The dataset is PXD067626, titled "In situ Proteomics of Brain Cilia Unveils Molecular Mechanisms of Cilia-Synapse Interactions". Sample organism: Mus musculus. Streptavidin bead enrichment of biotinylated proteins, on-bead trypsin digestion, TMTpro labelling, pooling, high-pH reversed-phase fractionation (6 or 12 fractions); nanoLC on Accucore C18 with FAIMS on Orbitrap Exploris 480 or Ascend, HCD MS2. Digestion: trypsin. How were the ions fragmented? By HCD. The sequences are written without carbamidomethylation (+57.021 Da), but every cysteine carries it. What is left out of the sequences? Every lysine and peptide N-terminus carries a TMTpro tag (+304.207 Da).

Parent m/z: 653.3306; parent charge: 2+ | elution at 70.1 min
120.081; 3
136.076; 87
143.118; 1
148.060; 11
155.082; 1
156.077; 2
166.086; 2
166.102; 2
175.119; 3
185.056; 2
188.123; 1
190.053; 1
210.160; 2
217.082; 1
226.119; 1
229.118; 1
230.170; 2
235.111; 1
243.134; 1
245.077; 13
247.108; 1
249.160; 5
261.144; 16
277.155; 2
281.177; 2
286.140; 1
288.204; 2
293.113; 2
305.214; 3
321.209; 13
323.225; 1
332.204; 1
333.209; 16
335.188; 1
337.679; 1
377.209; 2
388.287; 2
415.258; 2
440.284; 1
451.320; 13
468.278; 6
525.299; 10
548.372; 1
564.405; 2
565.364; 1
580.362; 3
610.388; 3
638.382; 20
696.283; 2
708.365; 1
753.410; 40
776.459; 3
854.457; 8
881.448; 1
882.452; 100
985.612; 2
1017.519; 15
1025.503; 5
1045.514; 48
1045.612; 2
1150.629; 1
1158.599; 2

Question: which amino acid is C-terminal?
Glutamate, symbol E.

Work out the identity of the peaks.
immonium Y 136.08 | y1 148.06 | int(DE-28) 217.08 | int(ID) 229.12 | y2-18 243.13 | int(DE) 245.08 | int(YL-28) 249.16 | y2 261.14 | int(YL) 277.16 | int(GID) 286.14 | int(EY) 293.11 | tag ion 305.21 | a1 440.28 | b1 468.28 | b2 525.30 | a3 610.39 | b3 638.38 | b4 753.41 | a5 854.46 | b5 882.45 | a6 1017.52 | b6 1045.51 | b7 1158.60

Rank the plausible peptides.
YGIDEYLE
Confidence in the match: 99%
Could also be: nothing close